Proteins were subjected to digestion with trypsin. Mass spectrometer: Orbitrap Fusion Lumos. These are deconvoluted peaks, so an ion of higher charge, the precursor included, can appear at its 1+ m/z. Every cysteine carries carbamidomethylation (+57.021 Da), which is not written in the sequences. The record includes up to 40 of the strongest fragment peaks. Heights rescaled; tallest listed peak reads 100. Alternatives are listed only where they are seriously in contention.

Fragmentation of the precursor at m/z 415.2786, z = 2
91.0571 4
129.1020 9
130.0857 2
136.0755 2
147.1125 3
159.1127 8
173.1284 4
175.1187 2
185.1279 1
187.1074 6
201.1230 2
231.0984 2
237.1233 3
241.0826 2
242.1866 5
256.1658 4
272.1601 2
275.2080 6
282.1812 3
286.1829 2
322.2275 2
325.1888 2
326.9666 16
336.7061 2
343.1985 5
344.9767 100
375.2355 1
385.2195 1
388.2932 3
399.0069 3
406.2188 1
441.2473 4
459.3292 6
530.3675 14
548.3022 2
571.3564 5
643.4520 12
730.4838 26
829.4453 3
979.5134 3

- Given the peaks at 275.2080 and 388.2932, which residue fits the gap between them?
  The residue mass of leucine or isoleucine (L/I) is 113.0841, which matches the gap of 113.0852.

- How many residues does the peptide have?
  Residues: 8.

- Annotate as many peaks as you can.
  147.1125,y1 +K
275.2080,y2 +K
388.2932,y3 +L
459.3292,y4 +A
530.3675,y5 +A
643.4520,y6 +L
322.2275,y6^2
730.4838,y7 +S
187.1074,b2 +VS
129.1020,y1-H2O
130.0857,y1-NH3
282.1812,b3-H2O
159.1127,a2
256.1658,int LAA
272.1601,int SLA
343.1985,int SLAA

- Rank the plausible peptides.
  VSLAALKK
Chance of being right: 99%
Close rivals: nothing close

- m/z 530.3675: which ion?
  Peak at m/z 530.3675, assigned y5: the last 5 residues (AALKK), charge 1+.

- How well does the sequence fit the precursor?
  The expected m/z is 415.2789, making the error -0.8 ppm.

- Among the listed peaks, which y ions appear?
  y1, y2, y3, y4, y5, y6 and y7.

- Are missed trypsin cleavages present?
  No cut occurred after K7, so the count is 1.